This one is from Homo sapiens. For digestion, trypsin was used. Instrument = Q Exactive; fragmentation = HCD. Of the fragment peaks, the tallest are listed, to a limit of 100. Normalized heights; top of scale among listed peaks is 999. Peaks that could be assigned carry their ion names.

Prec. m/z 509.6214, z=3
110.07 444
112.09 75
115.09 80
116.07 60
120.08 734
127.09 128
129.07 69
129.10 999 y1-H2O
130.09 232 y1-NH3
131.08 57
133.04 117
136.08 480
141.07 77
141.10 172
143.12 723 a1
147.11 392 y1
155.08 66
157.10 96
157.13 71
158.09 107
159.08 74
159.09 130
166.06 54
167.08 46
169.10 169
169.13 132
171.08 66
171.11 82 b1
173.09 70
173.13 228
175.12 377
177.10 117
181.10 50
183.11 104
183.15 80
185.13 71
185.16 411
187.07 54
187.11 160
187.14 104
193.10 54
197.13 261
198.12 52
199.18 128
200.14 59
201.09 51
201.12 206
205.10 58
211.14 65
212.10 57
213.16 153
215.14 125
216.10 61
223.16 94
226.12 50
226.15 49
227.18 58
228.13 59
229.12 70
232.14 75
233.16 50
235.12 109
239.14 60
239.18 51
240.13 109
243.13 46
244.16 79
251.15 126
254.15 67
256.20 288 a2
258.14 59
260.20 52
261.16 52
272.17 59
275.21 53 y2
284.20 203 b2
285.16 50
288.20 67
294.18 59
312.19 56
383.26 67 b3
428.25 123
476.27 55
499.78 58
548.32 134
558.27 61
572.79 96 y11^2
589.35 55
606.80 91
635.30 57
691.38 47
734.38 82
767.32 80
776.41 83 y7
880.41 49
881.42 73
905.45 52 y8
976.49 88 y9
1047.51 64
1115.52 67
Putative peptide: (cam)-LLVPAAEGEDSLKK
How sure: 70%
Neutral mass: 1525.842 Da